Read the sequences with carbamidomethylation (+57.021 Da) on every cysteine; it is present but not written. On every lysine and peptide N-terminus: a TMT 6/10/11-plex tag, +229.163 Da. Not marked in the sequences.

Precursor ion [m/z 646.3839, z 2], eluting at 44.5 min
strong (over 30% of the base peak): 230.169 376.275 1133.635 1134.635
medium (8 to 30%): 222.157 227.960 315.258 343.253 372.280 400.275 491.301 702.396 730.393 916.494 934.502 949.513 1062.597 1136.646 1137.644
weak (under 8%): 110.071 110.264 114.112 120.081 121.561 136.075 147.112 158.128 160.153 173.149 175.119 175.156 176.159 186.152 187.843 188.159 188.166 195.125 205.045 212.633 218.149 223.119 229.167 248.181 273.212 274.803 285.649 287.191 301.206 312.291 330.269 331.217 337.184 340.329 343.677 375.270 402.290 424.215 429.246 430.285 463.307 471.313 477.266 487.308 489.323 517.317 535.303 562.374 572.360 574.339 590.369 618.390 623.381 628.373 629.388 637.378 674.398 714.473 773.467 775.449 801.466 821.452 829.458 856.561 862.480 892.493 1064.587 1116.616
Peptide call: LSSGQVDK
Probability: 0.99
Modifications: only the fixed ones
Share of listed intensity explained: 45%
From protein: LD23562p (EG:8D8.4, Q8MR29)
Assignments: tag ion = 230.169, a1+ = 315.258, b1+ = 343.253, y1+ = 376.275, a2+ = 402.290, b2+ = 430.285, a3+ = 489.323, y2+ = 491.301, b3+ = 517.317, y3-H2O+ = 572.360, b4+ = 574.339, y3+ = 590.369, parent-H2O++ = 637.378, a5+ = 674.398, b5+ = 702.396, a6+ = 773.467, y5+ = 775.449, b6+ = 801.466, y6+ = 862.480, b7+ = 916.494, y7+ = 949.513

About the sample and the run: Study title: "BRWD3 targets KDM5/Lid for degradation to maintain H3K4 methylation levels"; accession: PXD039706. The sample was sourced from Drosophila melanogaster. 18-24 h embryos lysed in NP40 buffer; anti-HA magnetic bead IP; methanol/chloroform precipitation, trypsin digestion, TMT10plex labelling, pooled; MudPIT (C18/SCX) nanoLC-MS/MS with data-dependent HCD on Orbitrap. Sample conditions: material: embryos; time: 18-24 h after egg laying; extract: anti-HA immunoprecipitation; mixed conditions: BRWD3-HA IP and Oregon-R control IP, 3 replicates each. The peptides come from proteins digested with trypsin. Data were collected with HCD fragmentation on Orbitrap Fusion.